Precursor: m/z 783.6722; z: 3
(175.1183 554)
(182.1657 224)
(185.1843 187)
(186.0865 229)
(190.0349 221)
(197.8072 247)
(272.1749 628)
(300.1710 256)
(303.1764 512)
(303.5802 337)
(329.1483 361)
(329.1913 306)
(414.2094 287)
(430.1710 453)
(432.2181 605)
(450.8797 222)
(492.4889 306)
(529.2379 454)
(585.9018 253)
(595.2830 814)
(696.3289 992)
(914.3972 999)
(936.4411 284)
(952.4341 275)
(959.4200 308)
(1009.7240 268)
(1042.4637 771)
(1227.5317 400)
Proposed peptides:
  WINDVEDSYGQQW(diox)TYEQR (confidence 90%)
Formula: C103H141N27O37; Calculated mass: 2347.9982 Da; Intensity explained: 64%; Bond coverage: 11 of 17; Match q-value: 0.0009; From protein: Sodium/potassium-transporting ATPase subunit alpha-1 (ATP1A1, Q08DA1); Protein positions: 892-909; Organism: Bos taurus; Precursor neutral mass: 2347.995 Da
Explained peaks:
175.1183: y1+
186.0865: internal GQ
272.1749: a2+
300.1710: b2+
303.1764: y2+
414.2094: b3+
432.2181: y3+
529.2379: b4+
595.2830: y4+
696.3289: y5+
914.3972: y6+
1042.4637: y7+
1227.5317: y9+

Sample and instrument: The biological material was derived from Bos taurus. Conditions of this sample: strain: German Holstein; material: kidney cortex and medulla; medium: total mixed ration, 15% crude protein. The proteins underwent trypsin digestion. These spectra were measured on Q Exactive HF.